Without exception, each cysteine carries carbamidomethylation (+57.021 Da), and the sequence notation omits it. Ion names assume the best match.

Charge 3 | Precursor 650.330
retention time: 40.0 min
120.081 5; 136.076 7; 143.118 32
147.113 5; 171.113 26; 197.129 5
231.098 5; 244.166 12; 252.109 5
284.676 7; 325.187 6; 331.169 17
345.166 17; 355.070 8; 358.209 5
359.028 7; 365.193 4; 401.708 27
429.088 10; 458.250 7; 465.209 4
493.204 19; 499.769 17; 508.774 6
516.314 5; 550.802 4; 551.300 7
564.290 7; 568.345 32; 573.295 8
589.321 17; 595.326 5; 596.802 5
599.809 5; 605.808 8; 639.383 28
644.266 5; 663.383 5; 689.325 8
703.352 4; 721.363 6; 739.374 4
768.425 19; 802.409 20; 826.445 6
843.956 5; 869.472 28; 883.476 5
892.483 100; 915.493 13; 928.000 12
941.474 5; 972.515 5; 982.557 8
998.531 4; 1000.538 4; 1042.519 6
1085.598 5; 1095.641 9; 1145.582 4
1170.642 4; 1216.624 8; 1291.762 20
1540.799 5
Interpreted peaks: 147.113 [y1] | 516.314 [y4] | 663.383 [y5] | 826.445 [y6] | 941.474 [y7] | 1042.519 [y8] | 605.808 [y10++] | 252.109 [b2] | 365.193 [b3] | 739.374 [b7] | 596.802 [y10-H2O++] | 721.363 [b7-H2O] | 120.081 [Imm-F] | 136.076 [Imm-Y]
Interpretation: NHLVSSTPATDYFLQQK
Estimated confidence: 90%
Lower-ranked matches: none
Chemical formula: C87H133N23O28
Monoisotopic mass: 1947.9690 Da
Bond coverage: 9 of 16
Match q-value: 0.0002
Taxon: Homo sapiens

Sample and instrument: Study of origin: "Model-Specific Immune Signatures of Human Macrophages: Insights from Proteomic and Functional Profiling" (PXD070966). Taxonomy: Homo sapiens. The study compares the proteomes of primary human blood monocyte-derived macrophages with the macrophage-like cell line models THP-1 and BLaER1. Cells were left untreated or stimulated with IFN-gamma or IL-4 for 6, 24 or 48 hours and analysed by label-free proteomics alongside metabolic assays. These runs are primary macrophages from one donor, IFN-gamma-stimulated or untreated at 48 hours. Experimental condition: material: PBMC-derived macrophages; treatment: untreated; time: 48 h; medium: RPMI-1640 with 5% human serum and M-CSF. The digesting enzyme was trypsin. MS instrument: Orbitrap Exploris 480 | fragmentation: HCD.